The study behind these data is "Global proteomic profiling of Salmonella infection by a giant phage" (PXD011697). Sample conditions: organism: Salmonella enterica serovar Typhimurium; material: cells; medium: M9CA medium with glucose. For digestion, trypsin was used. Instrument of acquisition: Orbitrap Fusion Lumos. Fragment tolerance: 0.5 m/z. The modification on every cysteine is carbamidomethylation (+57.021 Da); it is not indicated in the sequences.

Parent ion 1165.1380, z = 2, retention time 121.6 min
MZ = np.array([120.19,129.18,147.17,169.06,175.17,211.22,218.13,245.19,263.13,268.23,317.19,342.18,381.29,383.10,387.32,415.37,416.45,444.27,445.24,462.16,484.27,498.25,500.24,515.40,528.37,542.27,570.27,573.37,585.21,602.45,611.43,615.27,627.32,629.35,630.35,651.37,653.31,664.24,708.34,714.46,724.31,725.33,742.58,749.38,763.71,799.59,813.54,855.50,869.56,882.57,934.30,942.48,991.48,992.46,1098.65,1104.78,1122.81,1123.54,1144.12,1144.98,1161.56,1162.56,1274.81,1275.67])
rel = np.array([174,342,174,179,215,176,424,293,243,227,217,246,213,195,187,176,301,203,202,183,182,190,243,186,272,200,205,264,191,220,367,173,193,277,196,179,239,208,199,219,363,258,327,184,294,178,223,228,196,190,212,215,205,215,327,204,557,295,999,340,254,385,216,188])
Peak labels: y2 at 218.13, b6-18 at 611.43, b7-18 at 724.31, y1-18 at 129.18, b7 at 742.58, y4 at 416.45, b6 at 629.35, y12 at 1161.56, b8 at 855.50, b3-18 at 268.23, y6 at 602.45, a7 at 714.46, y3 at 317.19, y13 at 1274.81, b4-18 at 381.29, y9 at 934.30, y10 at 991.48, y11 at 1104.78, y13 M+1 at 1275.67, y5 at 515.40, y7 at 749.38, y1 at 147.17
Possible identities:
1. LATLDDLLAEIGLGNAM[Oxidation]SVVVAK [firm]
PTMs: oxidation on M17
Theoretical neutral mass: 2328.2610 Da
Precursor error: +0.2 ppm
Backbone bonds with an ion: 15 of 22
Order not fixed by the main ion series: L1-D6, A9-E10, N15-A16